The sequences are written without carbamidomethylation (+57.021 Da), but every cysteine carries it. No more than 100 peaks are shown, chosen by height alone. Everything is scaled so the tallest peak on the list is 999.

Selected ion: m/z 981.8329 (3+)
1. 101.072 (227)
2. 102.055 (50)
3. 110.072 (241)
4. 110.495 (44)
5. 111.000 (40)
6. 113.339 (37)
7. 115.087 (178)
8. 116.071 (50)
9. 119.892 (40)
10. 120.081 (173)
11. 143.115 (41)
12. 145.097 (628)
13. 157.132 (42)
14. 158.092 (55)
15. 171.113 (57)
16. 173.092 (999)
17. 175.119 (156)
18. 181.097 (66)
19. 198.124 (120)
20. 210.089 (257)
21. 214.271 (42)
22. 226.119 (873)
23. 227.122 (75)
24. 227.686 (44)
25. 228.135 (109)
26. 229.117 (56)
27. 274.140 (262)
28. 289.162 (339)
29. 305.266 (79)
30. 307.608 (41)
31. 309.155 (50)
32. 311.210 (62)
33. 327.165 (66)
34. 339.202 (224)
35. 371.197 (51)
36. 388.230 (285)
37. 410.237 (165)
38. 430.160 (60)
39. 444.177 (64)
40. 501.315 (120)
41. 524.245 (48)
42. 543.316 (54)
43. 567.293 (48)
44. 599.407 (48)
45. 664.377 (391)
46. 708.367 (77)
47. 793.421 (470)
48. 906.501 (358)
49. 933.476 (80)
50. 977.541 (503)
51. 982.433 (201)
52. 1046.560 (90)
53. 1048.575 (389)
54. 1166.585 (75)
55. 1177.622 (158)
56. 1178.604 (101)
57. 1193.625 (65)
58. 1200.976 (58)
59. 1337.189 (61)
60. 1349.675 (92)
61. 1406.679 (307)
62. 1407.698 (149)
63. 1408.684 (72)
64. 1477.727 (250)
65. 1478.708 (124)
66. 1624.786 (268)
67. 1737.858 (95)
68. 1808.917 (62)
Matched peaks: 175.119 -> y1, 289.162 -> y3, 388.230 -> y4, 501.315 -> y5, 664.377 -> y6, 793.421 -> y7, 906.501 -> y8, 977.541 -> y9, 1048.575 -> y10, 1177.622 -> y11, 1349.675 -> y13, 1406.679 -> y14, 1477.727 -> y15, 1624.786 -> y16, 1808.917 -> y18, 1166.585 -> y23^2, 173.092 -> b2, 274.140 -> b3, 371.197 -> b4, 158.092 -> y1-NH3, 145.097 -> a2, 171.113 -> internal AV, 198.124 -> internal PQ-CO, 226.119 -> internal PQ, 309.155 -> internal TPQ-H2O, 327.165 -> internal TPQ, 339.202 -> internal PQI, 410.237 -> internal PQIA, 101.072 -> Q immonium, 102.055 -> E immonium, 110.072 -> H immonium, 120.081 -> F immonium, 227.122 -> internal PQ 13C
Hits:
* TATPQIAVSEHALFAGGDEAAIEYIVGGR - very strong
Molecular formula: C130H203N35O43
Monoisotopic mass: 2942.4774 Da
Precursor error: -0.2 ppm
Intensity explained: 76%
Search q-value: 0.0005
From protein: Flp pilus assembly protein CpaB (cpaB3, Q0KCZ7)
Protein's organism: Cupriavidus necator
Order taken from the database: T1-A2, Q5-I6, A7-H11, A12-L13, G17-D18

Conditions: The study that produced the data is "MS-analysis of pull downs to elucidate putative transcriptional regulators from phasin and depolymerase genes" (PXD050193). The sample was obtained from Cupriavidus necator H16. Conditions of this sample: strain: Re2058/pCB113 (derived from H16); material: promoter pull-down eluate from crude protein extract; medium: mineral salts medium with canola oil and urea; treatment: promoter DNA pull-down. Proteolysis: trypsin. The experiment used Q Exactive HF as its mass spectrometer. Peaks come from MaxQuant's processed lists, in which most multiply charged fragments are given as 1+.